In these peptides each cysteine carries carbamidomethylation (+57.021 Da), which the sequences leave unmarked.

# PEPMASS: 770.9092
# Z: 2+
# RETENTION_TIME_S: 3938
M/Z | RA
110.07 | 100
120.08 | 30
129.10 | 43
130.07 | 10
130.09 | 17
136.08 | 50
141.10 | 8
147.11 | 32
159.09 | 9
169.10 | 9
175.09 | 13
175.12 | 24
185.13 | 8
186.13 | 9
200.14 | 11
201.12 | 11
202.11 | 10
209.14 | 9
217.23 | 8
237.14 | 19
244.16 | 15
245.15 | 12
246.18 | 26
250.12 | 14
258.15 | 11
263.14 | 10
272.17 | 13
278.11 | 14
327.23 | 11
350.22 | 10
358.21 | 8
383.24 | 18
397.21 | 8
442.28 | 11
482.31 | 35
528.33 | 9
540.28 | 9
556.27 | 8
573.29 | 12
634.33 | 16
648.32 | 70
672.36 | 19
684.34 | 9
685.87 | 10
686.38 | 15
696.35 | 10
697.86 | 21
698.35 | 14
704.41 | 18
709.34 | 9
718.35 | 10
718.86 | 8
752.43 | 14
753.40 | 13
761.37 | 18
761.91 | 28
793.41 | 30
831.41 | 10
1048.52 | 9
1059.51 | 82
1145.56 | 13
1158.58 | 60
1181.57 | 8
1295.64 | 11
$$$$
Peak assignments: 147.11 = y1, 246.18 = y2, 383.24 = y3, 482.31 = y4, 684.34 = b5, 831.41 = b6, 1059.51 = b8, 1158.58 = b9, 1295.64 = b10, 648.32 = b10²⁺, 697.86 = b11²⁺, 129.10 = y1-H2O, 130.09 = y1-NH3, 761.91 = precursor-H2O²⁺, 209.14 = int VH-CO, 237.14 = int VH, 110.07 = immonium H, 120.08 = immonium F
Ranked matches:
* (ac)-RENLEFIDVHVK - tentative
Observed mass: 1539.804 Da

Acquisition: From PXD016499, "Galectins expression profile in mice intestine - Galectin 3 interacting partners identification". Sample organism: Mus musculus. Conditions of this sample: strain: C57BL/6; material: jejunum enterocytes. The proteins were cleaved with trypsin. Fragmented by HCD.